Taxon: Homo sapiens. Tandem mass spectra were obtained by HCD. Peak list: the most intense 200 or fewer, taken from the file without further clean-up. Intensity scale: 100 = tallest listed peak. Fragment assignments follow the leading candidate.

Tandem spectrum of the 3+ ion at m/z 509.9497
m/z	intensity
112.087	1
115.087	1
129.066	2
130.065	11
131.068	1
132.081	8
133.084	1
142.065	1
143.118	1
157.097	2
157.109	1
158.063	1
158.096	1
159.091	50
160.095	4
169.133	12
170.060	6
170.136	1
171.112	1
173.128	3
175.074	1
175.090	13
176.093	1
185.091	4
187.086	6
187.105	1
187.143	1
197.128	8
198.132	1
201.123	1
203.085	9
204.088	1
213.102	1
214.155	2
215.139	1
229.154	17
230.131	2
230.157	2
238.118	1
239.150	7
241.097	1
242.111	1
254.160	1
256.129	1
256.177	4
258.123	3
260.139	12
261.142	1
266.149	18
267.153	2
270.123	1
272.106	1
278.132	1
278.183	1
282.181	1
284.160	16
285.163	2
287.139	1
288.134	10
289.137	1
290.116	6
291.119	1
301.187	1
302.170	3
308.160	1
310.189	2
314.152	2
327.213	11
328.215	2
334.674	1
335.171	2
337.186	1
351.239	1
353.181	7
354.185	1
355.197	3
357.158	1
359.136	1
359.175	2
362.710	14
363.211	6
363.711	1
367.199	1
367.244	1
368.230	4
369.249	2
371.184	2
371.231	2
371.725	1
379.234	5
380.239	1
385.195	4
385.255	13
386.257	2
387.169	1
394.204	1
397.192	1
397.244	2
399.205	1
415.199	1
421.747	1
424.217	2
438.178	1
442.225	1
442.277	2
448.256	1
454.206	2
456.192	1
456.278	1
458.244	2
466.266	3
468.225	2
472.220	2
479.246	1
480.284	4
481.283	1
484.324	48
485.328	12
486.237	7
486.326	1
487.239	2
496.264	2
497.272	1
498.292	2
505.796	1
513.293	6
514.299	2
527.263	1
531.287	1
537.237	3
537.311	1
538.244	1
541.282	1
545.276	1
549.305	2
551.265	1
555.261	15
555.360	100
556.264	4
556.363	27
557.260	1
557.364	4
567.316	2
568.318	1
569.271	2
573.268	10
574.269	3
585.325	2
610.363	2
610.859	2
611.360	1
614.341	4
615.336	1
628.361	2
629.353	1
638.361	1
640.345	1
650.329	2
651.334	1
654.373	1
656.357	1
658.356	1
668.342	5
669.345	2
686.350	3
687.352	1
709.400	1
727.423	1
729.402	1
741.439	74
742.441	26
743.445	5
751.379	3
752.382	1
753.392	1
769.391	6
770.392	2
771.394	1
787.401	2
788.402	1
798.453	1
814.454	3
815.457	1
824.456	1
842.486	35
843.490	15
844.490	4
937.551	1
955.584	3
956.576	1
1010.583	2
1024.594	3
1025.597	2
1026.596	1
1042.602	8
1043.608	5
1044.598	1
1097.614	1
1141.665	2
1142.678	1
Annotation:
mz,ion
229.154,y2 +PL
385.255,y3 +R
484.324,y4 +V
555.360,y5 +A
278.183,y5++
741.439,y6 +W
842.486,y7 +T
421.747,y7++
1042.602,y9 +SI
1141.665,y10 +V
466.266,y13+++ +ASP
203.085,b2 +MA
290.116,b3 +S
387.169,b4 +P
486.237,b5 +V
573.268,b6 +S
686.350,b7 +I
787.401,b8 +T
367.244,y3-H2O
368.230,y3-NH3
362.710,y6-NH3++
937.551,y8-H2O
1024.594,y9-H2O
513.293,y9-NH3++
610.859,y11-H2O++
654.373,y12-H2O++
272.106,b3-H2O
468.225,b5-H2O
555.261,b6-H2O
668.342,b7-H2O
769.391,b8-H2O
175.090,a2
359.175,a4
458.244,a5
545.276,a6
658.356,a7
143.118,internal AV-CO
157.097,internal SP-CO
169.133,internal PV-CO
171.112,internal AV
173.128,internal SI-CO
185.091,internal SP
187.105,internal VS
187.143,internal IT-CO
197.128,internal PV
201.123,internal SI
215.139,internal IT
238.118,internal ASP-H2O
254.160,internal RP
256.129,internal ASP
256.177,internal VR
258.123,internal WA
260.139,internal TW-CO
266.149,internal SPV-H2O
270.123,internal TW-H2O
284.160,internal SPV
288.134,internal TW
302.170,internal SIT
327.213,internal AVR
355.197,internal ASPV
397.244,internal PVSI
498.292,internal PVSIT
112.087,Imm-R-NH3
159.091,Imm-W
160.095,Imm-W isotope
170.136,internal PV-CO isotope
176.093,a2 isotope
198.132,internal PV isotope
204.088,b2 isotope
230.157,y2 isotope
261.142,internal TW-CO isotope
267.153,internal SPV-H2O isotope
285.163,internal SPV isotope
289.137,internal TW isotope
291.119,b3 isotope
328.215,internal AVR isotope
363.211,y6-NH3++ isotope
363.711,y6-NH3++ 2nd isotope
386.257,y3 isotope
485.328,y4 isotope
487.239,b5 isotope
556.264,b6-H2O isotope
556.363,y5 isotope
557.364,y5 2nd isotope
574.269,b6 isotope
611.360,y11-H2O++ isotope
669.345,b7-H2O isotope
687.352,b7 isotope
742.441,y6 isotope
743.445,y6 2nd isotope
770.392,b8-H2O isotope
771.394,b8-H2O 2nd isotope
788.402,b8 isotope
843.490,y7 isotope
844.490,y7 2nd isotope
1025.597,y9-H2O isotope
1026.596,y9-H2O 2nd isotope
1043.608,y9 isotope
1142.678,y10 isotope
Likeliest peptide: MASPVSITWAVRPL (confidence 99%)
Mods: none; Calculated monoisotopic mass: 1526.8279 Da; Error: -0.4 ppm; Source protein: Kallikrein-11 (KLK11, Q9UBX7); Position in protein: 148-161; Organism: Homo sapiens; Precursor neutral mass: 1526.827 Da